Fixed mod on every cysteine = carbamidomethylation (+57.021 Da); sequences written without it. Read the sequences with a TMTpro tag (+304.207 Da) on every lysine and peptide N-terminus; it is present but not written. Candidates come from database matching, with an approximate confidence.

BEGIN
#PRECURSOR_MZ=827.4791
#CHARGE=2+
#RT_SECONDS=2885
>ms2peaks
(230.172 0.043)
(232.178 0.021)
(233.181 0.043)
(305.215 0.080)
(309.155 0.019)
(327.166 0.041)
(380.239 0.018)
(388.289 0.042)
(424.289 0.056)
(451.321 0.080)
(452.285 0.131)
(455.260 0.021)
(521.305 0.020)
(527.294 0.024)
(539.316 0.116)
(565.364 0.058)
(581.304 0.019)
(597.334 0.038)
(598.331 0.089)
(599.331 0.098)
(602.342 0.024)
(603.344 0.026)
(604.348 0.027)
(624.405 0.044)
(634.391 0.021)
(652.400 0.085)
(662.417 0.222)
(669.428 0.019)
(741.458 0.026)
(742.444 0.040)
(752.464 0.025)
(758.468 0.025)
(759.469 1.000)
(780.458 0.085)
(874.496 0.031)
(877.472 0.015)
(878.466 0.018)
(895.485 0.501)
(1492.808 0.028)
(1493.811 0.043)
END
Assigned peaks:
y1: 451.321
y2: 565.364
y3: 662.417
y4: 759.469
y4²⁺: 380.239
y5: 874.496
b1: 452.285
b2: 539.316
b3: 652.400
b4: 780.458
b5: 895.485
y4-H2O: 741.458
y4-NH3: 742.444
b2-H2O: 521.305
b3-H2O: 634.391
b5-H2O: 877.472
b5-NH3: 878.466
a1: 424.289
a3: 624.405
a4: 752.464
internal-PPN: 309.155
cleaved tag: 305.215
Suggested sequence: FSLQDPPNK (99%)
Modified residues: only the fixed ones
Precursor error: +3.2 ppm
Explained intensity: 80%
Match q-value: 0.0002
Protein: UDP-glucose 6-dehydrogenase (UGDH, O60701)
Protein positions: 482-490
Taxon: Homo sapiens
Precursor neutral mass: 1652.944 Da
Stretches of unproven order: none

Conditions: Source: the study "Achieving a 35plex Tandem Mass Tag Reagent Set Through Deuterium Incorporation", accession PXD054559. The origin of the sample is Homo sapiens. Sample conditions: material: cells. The digest was prepared with trypsin. Which fragmentation method? HCD.